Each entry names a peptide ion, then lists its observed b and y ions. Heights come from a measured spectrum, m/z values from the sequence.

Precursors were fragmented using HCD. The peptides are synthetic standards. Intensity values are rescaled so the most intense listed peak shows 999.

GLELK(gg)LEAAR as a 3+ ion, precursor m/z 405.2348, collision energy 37
171.113	340 = b2
175.119	440 = y1
246.156	170 = y2
300.155	170 = b3
317.193	729 = y3
401.233	30 = y6++
413.239	30 = b4
446.236	959 = y4
484.774	20 = b8++
559.320	999 = y5
655.377	20 = b5
801.458	150 = y6

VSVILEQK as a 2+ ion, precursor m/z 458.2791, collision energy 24
147.113	50 = y1
187.108	529 = b2
275.171	100 = y2
286.176	120 = b3
315.695	20 = y5++
365.229	150 = y6++
399.260	70 = b4
404.214	130 = y3
408.745	80 = y7++
512.344	10 = b5
517.298	589 = y4
630.382	889 = y5
641.387	10 = b6
729.451	989 = y6
816.483	999 = y7

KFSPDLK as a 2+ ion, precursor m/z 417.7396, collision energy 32
147.113	488 = y1
260.197	999 = y2
276.171	100 = b2
363.203	89 = b3
375.224	67 = y3
472.277	400 = y4
559.309	344 = y5
575.282	255 = b5
688.366	67 = b6
706.377	311 = y6

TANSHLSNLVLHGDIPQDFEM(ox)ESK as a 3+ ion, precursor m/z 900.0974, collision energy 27
234.145	100 = y2
511.226	200 = b5
563.740	200 = y9++
624.310	200 = b6
644.344	300 = b12++
672.855	100 = b13++
730.368	699 = b14++
774.835	400 = y13++
786.334	200 = y6
786.910	999 = b15++
938.469	200 = b9
956.979	100 = b18++
1037.537	300 = b10
1037.991	300 = y18++
1094.533	200 = y19++
1095.035	300 = b20++
1126.472	799 = y9
1150.621	300 = b11
1163.063	100 = y20++
1411.605	200 = y12

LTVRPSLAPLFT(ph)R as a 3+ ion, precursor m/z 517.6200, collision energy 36
175.119	210 = y1
215.139	310 = b2
327.700	30 = b6++
357.173	90 = y5++
419.761	70 = b8++
470.309	150 = b4
654.393	819 = b6
713.338	300 = y5
767.477	999 = b7
838.515	739 = b8

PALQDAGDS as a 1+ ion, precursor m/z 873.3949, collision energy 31
106.050	20 = y1
169.097	999 = b2
221.077	40 = y2
278.098	30 = y3
282.181	819 = b3
349.135	50 = y4
410.240	909 = b4
464.162	110 = y5
525.267	969 = b5
592.221	260 = y6
596.304	190 = b6
653.325	70 = b7
705.305	120 = y7
768.352	410 = b8

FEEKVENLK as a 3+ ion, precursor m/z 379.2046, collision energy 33
147.113	929 = y1
260.197	390 = y2
277.118	180 = b2
365.727	230 = y6++
374.240	410 = y3
406.161	30 = b3
430.248	50 = y7++
494.769	40 = y8++
503.282	739 = y4
534.256	20 = b4
602.351	999 = y5
633.324	30 = b5
730.446	260 = y6